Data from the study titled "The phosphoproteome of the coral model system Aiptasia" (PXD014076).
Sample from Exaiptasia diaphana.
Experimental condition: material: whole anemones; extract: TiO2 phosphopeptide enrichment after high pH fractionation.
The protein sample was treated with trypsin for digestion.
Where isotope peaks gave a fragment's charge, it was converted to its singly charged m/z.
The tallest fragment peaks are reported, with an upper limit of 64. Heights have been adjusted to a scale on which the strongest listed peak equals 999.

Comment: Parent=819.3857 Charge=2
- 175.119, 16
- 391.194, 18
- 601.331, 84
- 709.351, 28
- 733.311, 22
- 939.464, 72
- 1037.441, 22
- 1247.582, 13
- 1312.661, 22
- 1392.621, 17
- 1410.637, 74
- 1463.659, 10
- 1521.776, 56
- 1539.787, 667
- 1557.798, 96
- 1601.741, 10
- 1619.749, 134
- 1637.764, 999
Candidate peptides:
1. GGIPTSSRNS[+79.9663]PISER	0.55
2. GGIPTSS[+79.9663]RNSPISER	0.15
3. GGIPTS[+79.9663]SRNSPISER	0.15
Source protein: Membrane-associated guanylate kinase, WW and PDZ domain-containing protein 2-like (A0A913XPW5) | Residues: 613-627 | Observed mass: 1636.757 Da
Fragment assignments for the first candidate:
- 175.119, 16 = y1+
- 391.194, 18 = y3+
- 601.331, 84 = y5+
- 709.351, 28 = none
- 733.311, 22 = none
- 939.464, 72 = b10-H3PO4+
- 1037.441, 22 = b10+
- 1247.582, 13 = b12+
- 1312.661, 22 = y12-H3PO4+
- 1392.621, 17 = y12-H2O+
- 1410.637, 74 = y12+
- 1463.659, 10 = b14+
- 1521.776, 56 = none
- 1539.787, 667 = none
- 1557.798, 96 = none
- 1601.741, 10 = none
- 1619.749, 134 = none
- 1637.764, 999 = parent+